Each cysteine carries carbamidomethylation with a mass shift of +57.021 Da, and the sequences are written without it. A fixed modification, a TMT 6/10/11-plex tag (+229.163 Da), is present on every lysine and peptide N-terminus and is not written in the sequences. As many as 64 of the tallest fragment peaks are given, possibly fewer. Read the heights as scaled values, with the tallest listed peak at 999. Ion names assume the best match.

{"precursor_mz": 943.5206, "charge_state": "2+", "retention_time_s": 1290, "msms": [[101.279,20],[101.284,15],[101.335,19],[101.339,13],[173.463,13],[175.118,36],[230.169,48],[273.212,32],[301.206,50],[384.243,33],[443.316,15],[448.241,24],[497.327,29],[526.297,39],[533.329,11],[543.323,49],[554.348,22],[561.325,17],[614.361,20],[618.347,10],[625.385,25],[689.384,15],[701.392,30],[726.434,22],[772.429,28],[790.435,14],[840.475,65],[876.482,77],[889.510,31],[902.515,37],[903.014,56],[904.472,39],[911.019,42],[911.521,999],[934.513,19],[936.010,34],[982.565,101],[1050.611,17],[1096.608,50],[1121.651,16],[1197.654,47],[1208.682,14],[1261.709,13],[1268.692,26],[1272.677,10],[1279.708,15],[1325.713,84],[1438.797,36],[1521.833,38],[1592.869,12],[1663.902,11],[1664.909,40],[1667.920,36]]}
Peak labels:
175.118	y1
230.169	intact tag
273.212	a1
301.206	b1
384.243	b2-CH4SO
448.241	b2
497.327	b3-CH4SO
526.297	y5-NH3
533.329	a3
543.323	y5
554.348	b4-CH4SO
561.325	b3
614.361	y6
618.347	b4
625.385	b5-CH4SO
689.384	b5
701.392	y7
726.434	b6-CH4SO
772.429	y8
790.435	b6
840.475	b7-CH4SO
876.482	a7
904.472	b7
911.521	prec-CH4SO(2+)
934.513	prec-H2O(2+)
982.565	y10
1050.611	b9-CH4SO
1096.608	y11
1121.651	b10-CH4SO
1197.654	y12
1208.682	b11-CH4SO
1268.692	y13
1272.677	b11
1325.713	y14
1438.797	y15
1521.833	y16-CH4SO
Putative peptide: AM(ox)LGATNPLASAPGTIR - confident, 99%
Modified residues: oxidation on M2
Calculated mass: 1885.0294 Da
Precursor mass error: -1.5 ppm
Matched intensity: 84%
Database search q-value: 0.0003
Neutral mass: 1885.027 Da

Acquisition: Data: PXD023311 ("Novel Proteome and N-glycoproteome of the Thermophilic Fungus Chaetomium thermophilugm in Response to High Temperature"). The sample was sourced from Thermochaetoides thermophila. Sample conditions: strain: CGMCC 3.17990; material: mycelium; medium: CCM medium; time: 3 days growth; temperature: 30, 50 and 55 °C mixed in one TMT set; fraction: 8. The enzyme used for digestion was trypsin. MS instrument: Q Exactive Plus | fragmentation: HCD.